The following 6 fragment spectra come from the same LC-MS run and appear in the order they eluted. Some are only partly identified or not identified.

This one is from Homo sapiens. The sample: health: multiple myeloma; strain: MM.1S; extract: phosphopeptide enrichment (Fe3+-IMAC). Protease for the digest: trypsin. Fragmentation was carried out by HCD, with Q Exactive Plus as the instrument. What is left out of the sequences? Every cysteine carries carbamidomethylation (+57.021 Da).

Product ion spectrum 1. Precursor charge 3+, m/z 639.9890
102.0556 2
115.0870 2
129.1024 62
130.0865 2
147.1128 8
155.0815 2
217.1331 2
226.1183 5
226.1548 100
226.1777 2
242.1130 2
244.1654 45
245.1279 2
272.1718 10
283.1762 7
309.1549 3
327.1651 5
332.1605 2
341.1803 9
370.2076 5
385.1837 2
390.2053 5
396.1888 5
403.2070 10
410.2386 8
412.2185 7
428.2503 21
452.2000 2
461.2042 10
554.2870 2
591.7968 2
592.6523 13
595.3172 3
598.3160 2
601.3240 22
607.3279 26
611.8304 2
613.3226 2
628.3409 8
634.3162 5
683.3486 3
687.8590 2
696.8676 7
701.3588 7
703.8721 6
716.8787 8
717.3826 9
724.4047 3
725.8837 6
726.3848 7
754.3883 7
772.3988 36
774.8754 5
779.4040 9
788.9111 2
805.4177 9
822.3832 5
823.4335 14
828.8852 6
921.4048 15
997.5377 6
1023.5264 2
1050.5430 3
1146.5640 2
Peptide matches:
1. SGPKPFSAPKPQTS[Phospho]PSPK: 90%
2. SGPKPFSAPKPQT[Phospho]SPSPK: 10%
Localization is not certain.
Calculated monoisotopic mass: 1916.9397 Da
Assigned peaks, taking the likeliest candidate: 226.1548 = y2-18, 129.1024 = y1-18, 244.1654 = y2, 772.3988 = b8, 607.3279 = prec-98^3, 428.2503 = y4, 921.4048 = y8, 823.4335 = y8-98, 461.2042 = y8^2, 410.2386 = y4-18, 628.3409 = internal PKPFSA, 147.1128 = y1, 701.3588 = b7, 726.3848 = y7-98, 754.3883 = b8-18, 283.1762 = internal GPK, 412.2185 = y8-98^2, 696.8676 = b14-98^2, 725.8837 = y14-98^2, 828.8852 = b16-18^2, 997.5377 = b10, 226.1183 = internal PQ, 370.2076 = b4, 634.3162 = prec-17^3, 774.8754 = y14^2, 327.1651 = internal PQT, 683.3486 = b7-18, 309.1549 = internal PQT-18, 217.1331 = internal PF-28, 245.1279 = internal PF, 242.1130 = b3, 332.1605 = internal PFS, 611.8304 = b12^2, 1146.5640 = y10, 452.2000 = y8-18^2, 788.9111 = b16-98^2, 130.0865 = y1-17, 598.3160 = y6-98, 155.0815 = internal GP

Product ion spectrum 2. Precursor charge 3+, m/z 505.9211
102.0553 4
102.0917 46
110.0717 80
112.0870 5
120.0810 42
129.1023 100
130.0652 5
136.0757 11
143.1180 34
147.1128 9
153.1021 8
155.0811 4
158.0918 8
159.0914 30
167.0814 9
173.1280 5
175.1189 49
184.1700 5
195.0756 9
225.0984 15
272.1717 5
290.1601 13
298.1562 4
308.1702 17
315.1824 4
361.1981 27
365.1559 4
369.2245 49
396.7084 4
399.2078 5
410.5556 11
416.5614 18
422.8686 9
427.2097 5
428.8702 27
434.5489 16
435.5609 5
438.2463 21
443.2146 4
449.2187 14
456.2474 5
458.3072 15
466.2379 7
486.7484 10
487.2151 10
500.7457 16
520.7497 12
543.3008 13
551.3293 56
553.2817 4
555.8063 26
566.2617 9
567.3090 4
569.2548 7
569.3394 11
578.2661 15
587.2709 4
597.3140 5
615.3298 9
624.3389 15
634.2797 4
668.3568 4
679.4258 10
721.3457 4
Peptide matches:
1. GIHSGTWKLS[Phospho]PPR: 98%
Calculated monoisotopic mass: 1514.7395 Da
Assigned peaks: 110.0717 = immonium H, 551.3293 = y5-98, 369.2245 = y3, 175.1189 = y1, 143.1180 = a2, 159.0914 = immonium W, 555.8063 = y10-98^2, 438.2463 = y4-98, 308.1702 = b3, 624.3389 = y11-98^2, 225.0984 = internal HS, 449.2187 = y11^3, 290.1601 = b3-18, 679.4258 = y6-98, 158.0918 = y1-17, 153.1021 = b2-18, 112.0870 = immonium R-17, 272.1717 = y2, 315.1824 = internal WK, 721.3457 = b7-18

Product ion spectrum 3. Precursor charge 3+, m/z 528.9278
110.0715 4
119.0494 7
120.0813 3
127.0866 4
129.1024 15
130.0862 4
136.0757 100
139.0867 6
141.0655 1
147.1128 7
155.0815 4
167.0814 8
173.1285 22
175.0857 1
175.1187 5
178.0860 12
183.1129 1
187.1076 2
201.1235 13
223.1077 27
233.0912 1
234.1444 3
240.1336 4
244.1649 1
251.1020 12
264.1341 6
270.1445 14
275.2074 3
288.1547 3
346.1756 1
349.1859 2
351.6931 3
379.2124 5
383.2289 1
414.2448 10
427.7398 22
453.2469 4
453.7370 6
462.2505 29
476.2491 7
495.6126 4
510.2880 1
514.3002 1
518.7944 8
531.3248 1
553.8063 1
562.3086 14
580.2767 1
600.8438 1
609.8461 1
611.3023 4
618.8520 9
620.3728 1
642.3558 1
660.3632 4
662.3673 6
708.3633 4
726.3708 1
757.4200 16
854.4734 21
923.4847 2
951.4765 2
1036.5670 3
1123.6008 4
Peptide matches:
1. YSISLS[Phospho]PPEQQKK: 99%
Calculated monoisotopic mass: 1583.7596 Da
Assigned peaks: 136.0757 = immonium Y, 462.2505 = y8-98^2, 223.1077 = a2, 173.1285 = internal SI-28, 427.7398 = y7^2, 854.4734 = y7, 757.4200 = y6, 129.1024 = y1-18, 562.3086 = y10-98^2, 270.1445 = internal SIS-18, 201.1235 = internal SI, 251.1020 = b2, 618.8520 = y11-98^2, 518.7944 = y9-98^2, 147.1128 = y1, 662.3673 = y12-98^2, 379.2124 = y6^2, 611.3023 = y10^2, 130.0862 = y1-17, 708.3633 = internal PPEQQK, 1123.6008 = y10-98, 660.3632 = y5, 288.1547 = internal SIS, 275.2074 = y2, 531.3248 = y4, 233.0912 = b2-18, 183.1129 = internal SI-18, 346.1756 = b3-18, 642.3558 = y5-18, 514.3002 = y4-17

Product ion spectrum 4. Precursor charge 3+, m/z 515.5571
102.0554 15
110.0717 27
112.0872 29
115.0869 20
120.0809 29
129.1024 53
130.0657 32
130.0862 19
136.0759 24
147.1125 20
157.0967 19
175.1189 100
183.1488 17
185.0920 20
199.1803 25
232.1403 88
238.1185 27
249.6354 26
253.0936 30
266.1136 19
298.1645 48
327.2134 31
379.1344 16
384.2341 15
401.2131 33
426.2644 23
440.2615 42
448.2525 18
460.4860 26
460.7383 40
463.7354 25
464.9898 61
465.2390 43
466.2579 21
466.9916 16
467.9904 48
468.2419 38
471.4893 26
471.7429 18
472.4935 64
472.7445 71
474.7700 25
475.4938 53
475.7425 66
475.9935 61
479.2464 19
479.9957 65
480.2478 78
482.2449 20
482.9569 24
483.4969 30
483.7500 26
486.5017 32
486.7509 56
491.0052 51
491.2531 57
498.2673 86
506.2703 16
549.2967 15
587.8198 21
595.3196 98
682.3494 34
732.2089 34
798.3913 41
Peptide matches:
1. DHGS[Phospho]WSLSPPPER: 75%
2. DHGSWS[Phospho]LSPPPER: 25%
Localization is not certain.
Assigned peaks, taking the likeliest candidate: 175.1189 = y1, 595.3196 = y5, 498.2673 = y4, 298.1645 = y5^2, 682.3494 = y6, 732.2089 = b6-18, 401.2131 = y3, 253.0936 = b2, 112.0872 = immonium R-17, 110.0717 = immonium H, 249.6354 = y4^2, 379.1344 = b4-98, 102.0554 = immonium E

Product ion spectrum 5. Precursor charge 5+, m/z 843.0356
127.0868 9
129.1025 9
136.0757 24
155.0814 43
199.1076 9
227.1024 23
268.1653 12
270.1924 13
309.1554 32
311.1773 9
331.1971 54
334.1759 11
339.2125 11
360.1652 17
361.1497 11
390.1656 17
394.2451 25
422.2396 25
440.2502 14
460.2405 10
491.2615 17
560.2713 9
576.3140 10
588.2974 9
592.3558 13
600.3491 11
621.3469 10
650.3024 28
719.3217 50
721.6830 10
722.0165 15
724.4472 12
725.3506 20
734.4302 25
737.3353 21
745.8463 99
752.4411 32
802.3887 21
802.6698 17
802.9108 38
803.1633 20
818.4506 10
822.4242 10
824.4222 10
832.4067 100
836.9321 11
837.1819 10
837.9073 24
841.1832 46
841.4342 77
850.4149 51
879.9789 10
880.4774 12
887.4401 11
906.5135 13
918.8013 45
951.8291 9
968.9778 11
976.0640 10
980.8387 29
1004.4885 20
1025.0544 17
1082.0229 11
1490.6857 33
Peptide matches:
1. RLS[Phospho]NVSLPGPGLSVPRPLQPEYVALPSEESHVHQEPSK: 99%
Calculated monoisotopic mass: 4210.1212 Da
Assigned peaks: 832.4067 = b7-18, 745.8463 = y13^2, 331.1971 = y3, 850.4149 = b7, 719.3217 = b6-18, 918.8013 = y24^3, 155.0814 = internal PG, 1490.6857 = y13, 752.4411 = b7-98, 309.1554 = internal PGPG, 980.8387 = y26^3, 650.3024 = b5, 422.2396 = internal PGPGL, 837.9073 = y15^2, 136.0757 = immonium Y, 227.1024 = internal PE, 802.3887 = y14^2, 737.3353 = b6, 725.3506 = y6, 1004.4885 = b9, 360.1652 = b6-18^2, 1025.0544 = b19^2, 390.1656 = internal PEY, 722.0165 = y19^3 iso1, 592.3558 = internal PRPLQ, 906.5135 = b9-98, 270.1924 = b2, 268.1653 = internal LPG, 1082.0229 = y19^2, 887.4401 = y16^2, 339.2125 = b3-98, 968.9778 = y17^2, 334.1759 = internal YVA, 976.0640 = b19-98^2, 721.6830 = y19^3, 822.4242 = a7, 824.4222 = y7, 460.2405 = y4, 199.1076 = internal PE-28, 127.0868 = b2-17^2, 588.2974 = y5, 951.8291 = y25^3, 560.2713 = internal PEYVA, 129.1025 = y1-18

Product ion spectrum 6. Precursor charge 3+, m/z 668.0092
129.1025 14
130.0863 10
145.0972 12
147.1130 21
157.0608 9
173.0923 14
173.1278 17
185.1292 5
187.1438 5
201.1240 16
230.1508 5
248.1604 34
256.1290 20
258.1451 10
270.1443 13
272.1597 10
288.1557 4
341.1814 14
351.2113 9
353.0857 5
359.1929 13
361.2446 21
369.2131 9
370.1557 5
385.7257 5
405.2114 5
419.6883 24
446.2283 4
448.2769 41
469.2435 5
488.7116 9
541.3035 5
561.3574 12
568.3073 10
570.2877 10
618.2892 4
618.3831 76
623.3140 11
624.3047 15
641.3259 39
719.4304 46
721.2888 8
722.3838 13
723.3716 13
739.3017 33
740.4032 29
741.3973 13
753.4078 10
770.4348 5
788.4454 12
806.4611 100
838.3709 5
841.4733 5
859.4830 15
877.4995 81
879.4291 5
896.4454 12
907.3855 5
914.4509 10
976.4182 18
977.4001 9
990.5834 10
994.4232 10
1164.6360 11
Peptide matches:
1. ATTLS[Phospho]NAVSSLASTGLSLTK: 50%
2. ATT[Phospho]LSNAVSSLASTGLSLTK: 45%
Localization is not certain.
Assigned peaks, taking the likeliest candidate: 806.4611 = y8, 877.4995 = y9, 618.3831 = y6, 719.4304 = y7, 448.2769 = y4, 641.3259 = b7-98, 248.1604 = y2, 739.3017 = b7, 147.1130 = y1, 361.2446 = y3, 256.1290 = b3-18, 173.1278 = internal SL-28, 201.1240 = internal SL, 859.4830 = y9-18, 129.1025 = y1-18, 173.0923 = b2, 359.1929 = internal SSLA, 270.1443 = internal SSL-18, 561.3574 = y5, 788.4454 = y8-18, 145.0972 = a2, 990.5834 = y10, 914.4509 = b10-98, 272.1597 = internal SLA, 994.4232 = b10-18, 570.2877 = b6-98, 258.1451 = internal AVS, 130.0863 = y1-17, 369.2131 = b4-18, 351.2113 = y7-18^2, 721.2888 = b7-18, 907.3855 = b9-18, 353.0857 = internal S[Phospho]NA, 838.3709 = b8, 185.1292 = internal LA, 230.1508 = y2-18, 288.1557 = internal SSL